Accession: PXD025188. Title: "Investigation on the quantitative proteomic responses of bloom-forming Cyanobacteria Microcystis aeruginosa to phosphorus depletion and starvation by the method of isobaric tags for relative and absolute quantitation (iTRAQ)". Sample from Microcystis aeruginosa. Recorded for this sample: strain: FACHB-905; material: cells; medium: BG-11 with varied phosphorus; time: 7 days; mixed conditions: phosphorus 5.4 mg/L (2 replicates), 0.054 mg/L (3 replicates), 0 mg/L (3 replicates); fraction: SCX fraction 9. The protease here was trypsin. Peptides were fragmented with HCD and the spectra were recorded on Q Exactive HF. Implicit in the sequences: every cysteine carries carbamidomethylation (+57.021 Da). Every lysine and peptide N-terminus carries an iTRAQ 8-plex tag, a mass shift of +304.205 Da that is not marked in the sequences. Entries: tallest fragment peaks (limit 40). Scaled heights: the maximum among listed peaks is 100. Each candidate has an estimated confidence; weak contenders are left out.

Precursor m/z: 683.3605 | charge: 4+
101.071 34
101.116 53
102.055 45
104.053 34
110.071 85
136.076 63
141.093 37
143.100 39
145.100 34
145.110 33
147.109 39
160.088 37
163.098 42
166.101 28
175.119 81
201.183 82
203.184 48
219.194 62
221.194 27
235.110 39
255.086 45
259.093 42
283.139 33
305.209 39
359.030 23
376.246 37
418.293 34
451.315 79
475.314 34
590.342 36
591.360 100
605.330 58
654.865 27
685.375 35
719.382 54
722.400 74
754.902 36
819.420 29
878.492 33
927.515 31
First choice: AVDVTHPGQVEAENTGVMGVFLR
Confidence in the match: 99%
PTMs: only the fixed ones
Elemental formula: C112[13C]7H192N33[15N]O37S
Calculated monoisotopic mass: 2729.4114 Da
Error: +0.6 ppm
Intensity explained: 49%
Backbone bonds with an ion: 13 of 22
Species: Microcystis aeruginosa
Precursor neutral mass: 2729.413 Da
Residues whose order the peaks leave open: V4-H6, P7-Q9, N14-T15, G16-V17, G19-L22
Peaks accounted for:
101.071  immonium Q
102.055  immonium E
104.053  immonium M
110.071  immonium H
175.119  y1
283.139  int. PGQ
305.209  cleaved tag
376.246  b1
475.314  b2
590.342  b3
591.360  y5
605.330  b9++
654.865  b10++
719.382  b11++
722.400  y6
754.902  b12++
819.420  b13++
878.492  y8
927.515  b6